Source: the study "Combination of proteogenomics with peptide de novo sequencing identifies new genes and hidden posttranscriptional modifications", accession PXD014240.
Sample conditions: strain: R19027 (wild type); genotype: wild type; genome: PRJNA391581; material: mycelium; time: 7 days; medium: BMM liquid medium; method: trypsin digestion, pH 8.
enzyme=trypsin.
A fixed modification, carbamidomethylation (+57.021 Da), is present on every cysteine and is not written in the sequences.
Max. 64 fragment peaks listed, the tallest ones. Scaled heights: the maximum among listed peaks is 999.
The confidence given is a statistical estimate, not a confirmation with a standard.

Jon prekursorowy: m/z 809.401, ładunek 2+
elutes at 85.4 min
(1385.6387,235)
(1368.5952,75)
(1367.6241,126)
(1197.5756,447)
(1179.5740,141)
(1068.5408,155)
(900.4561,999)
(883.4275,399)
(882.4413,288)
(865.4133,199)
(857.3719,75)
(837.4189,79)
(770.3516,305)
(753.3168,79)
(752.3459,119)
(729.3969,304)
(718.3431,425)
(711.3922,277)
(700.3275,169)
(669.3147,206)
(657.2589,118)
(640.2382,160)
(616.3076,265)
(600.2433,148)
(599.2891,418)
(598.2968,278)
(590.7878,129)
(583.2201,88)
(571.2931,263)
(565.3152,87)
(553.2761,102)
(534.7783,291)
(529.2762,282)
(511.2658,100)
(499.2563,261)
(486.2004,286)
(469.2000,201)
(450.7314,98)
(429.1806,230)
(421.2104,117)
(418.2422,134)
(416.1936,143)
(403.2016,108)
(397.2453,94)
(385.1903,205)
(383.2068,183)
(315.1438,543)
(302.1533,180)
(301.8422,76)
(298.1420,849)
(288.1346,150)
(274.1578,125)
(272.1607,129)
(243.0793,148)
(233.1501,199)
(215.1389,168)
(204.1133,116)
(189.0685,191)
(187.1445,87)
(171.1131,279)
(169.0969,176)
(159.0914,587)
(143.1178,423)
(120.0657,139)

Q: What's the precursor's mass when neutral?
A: Computed: 1616.787 Da. Method: (m/z − 1.00728) × 2.

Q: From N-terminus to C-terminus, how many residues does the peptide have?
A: Number of residues: 15.

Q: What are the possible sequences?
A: LTWQSIGNPAEMGIT, probability 0.99

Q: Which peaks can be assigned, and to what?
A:
120.07 y1
143.12 IG-CO internal
159.09 imm W
169.10 PA internal
171.11 IG internal
187.14 a2
189.07 MG internal
215.14 b2
233.15 y2
272.16 y3-H2O
288.13 TW internal
298.14 PAE internal
302.15 MGI internal
315.14 WQ internal
383.21 b3-H2O
403.20 y4-H2O
416.19 TWQ internal
421.21 y4
429.18 PAEM internal
486.20 PAEMG internal
511.27 b4-H2O
529.28 b4
598.30 b5-H2O
599.29 b5-NH3
616.31 b5
700.33 y7-H2O
718.34 y7
729.40 b6
882.44 b8-H2O
883.43 b8-NH3
900.46 b8
1068.54 b10
1179.57 b11-H2O
1197.58 b11
1367.62 b13-H2O
1385.64 b13

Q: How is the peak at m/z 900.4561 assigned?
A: The ion b8 gives the peak at m/z 900.4561; it corresponds to the first 8 residues (LTWQSIGN), charge 1+.